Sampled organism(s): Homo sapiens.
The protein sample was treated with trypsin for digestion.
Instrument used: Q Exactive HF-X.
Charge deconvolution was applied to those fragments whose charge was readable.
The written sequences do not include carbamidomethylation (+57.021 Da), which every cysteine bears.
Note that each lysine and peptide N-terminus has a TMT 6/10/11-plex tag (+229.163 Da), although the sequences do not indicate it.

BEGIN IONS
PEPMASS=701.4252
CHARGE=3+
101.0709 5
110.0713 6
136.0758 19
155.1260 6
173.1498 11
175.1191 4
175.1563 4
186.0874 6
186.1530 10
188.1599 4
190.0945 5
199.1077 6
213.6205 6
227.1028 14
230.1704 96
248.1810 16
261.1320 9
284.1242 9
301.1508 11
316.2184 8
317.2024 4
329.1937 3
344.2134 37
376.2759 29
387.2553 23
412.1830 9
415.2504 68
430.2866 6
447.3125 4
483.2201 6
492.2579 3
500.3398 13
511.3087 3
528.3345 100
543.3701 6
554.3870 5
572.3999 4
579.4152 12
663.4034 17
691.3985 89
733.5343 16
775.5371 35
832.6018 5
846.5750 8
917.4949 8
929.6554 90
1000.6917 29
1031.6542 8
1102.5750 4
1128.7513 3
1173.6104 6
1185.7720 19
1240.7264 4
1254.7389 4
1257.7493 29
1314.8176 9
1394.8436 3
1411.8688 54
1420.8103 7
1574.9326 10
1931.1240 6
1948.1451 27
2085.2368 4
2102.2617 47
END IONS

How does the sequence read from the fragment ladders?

Charge 3+ and m/z 701.4252 put the neutral mass of the precursor at 2101.254 Da.

y ions in order from the C-terminus, measured from water plus a proton (19.018):
y1 376.2759: +357.2581 = K(+229.16)
y2 733.5343: +357.2584 = K(+229.16)
y3 832.6018: +99.0675 = V
y4 929.6554: +97.0536 = P
y5 1000.6917: +71.0363 = A
y6 1128.7513: +128.0596 = Q
y7 1185.7720: +57.0207 = G
y8 1314.8176: +129.0456 = E
y9 1411.8688: +97.0512 = P
y10 1574.9326: +163.0638 = Y
From the final y ion to the whole peptide (MH+): 527.33 = a gap (residues unknown)

Take a proton (1.007) as the start and read the b series from the N-terminus:
b1 344.2134: +343.2061 = N with the terminal +229.16
b2 415.2504: +71.0370 = A
b3 528.3345: +113.0841 = L/I
b4 691.3985: +163.0640 = Y
b6 917.4949: +226.0964 = a gap that could be E + P
b8 1102.5750: +185.0801 = a gap that could be A + N, or G + Q
b9 1173.6104: +71.0354 = A

The sequence assigned to this spectrum is NALYPEGQAPVKK, and its computed mass is 2101.250 Da. The ladders do not distinguish L from I.

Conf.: 0.99
Assignments: 376.2759 y1, 733.5343 y2, 832.6018 y3, 929.6554 y4, 1000.6917 y5, 1128.7513 y6, 1185.7720 y7, 1314.8176 y8, 1411.8688 y9, 1574.9326 y10, 344.2134 b1, 415.2504 b2, 528.3345 b3, 691.3985 b4, 917.4949 b6, 1102.5750 b8, 1173.6104 b9, 1394.8436 y9-NH3, 511.3087 b3-NH3, 316.2184 a1, 387.2553 a2, 500.3398 a3, 663.4034 a4, 2102.2617 parent, 186.0874 int. GQ, 199.1077 int. PE-CO, 227.1028 int. PE, 284.1242 int. PEG, 412.1830 int. PEGQ, 483.2201 int. PEGQA, 554.3870 int. PVK, 101.0709 Imm-Q, 136.0758 Imm-Y, 230.1704 intact tag